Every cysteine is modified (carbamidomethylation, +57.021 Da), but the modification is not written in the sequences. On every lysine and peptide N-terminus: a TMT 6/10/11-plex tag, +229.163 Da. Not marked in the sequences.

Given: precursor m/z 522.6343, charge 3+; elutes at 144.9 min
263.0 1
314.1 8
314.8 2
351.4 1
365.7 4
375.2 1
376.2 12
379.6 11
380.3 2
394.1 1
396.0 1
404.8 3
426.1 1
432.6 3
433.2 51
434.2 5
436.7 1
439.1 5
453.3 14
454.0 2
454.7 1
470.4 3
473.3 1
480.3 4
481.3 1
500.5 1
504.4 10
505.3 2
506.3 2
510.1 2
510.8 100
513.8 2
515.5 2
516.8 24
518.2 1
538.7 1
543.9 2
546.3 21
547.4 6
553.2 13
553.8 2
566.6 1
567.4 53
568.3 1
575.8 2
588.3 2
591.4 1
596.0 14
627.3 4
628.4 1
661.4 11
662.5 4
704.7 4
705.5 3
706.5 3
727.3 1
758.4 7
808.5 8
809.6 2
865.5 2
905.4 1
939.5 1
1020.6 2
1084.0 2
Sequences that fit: {"LHFMFDLGK": "99%"}
Modifications: only the fixed ones | Monoisotopic mass: 1564.8842 Da | Precursor error: -2.0 ppm | Matched intensity: 80% | Bonds covered: 7 of 8 | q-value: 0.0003 | Protein match: Laminin subunit alpha-1 (LAMA1, P25391) | Position in protein: 2773-2781
Peak annotations: y1 +K = 376.2, y2 +G = 433.2, y3 +L = 546.3, y4 +D = 661.4, y5 +F = 808.5, y5++ = 404.8, y6 +M = 939.5, y6++ = 470.4, y7++ +F = 543.9, b2 +LH = 480.3, b3 +F = 627.3, b3++ = 314.1, b4 +M = 758.4, b4++ = 379.6, b5 +F = 905.4, b5++ = 453.3, b6++ +D = 510.8, b7++ +L = 567.4, b8++ +G = 596.0, precursor-H2O+++ = 516.8, y2 isotope = 434.2, b2 isotope = 481.3, y3 isotope = 547.4, b3 isotope = 628.4, y4 isotope = 662.5, y5 isotope = 809.6

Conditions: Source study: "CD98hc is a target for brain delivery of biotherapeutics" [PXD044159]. Source organism: Homo sapiens. Enzymatic digestion was performed using trypsin. Acquired on Orbitrap Fusion with CID. Low-resolution MS/MS; allow 0.5 m/z on fragment masses.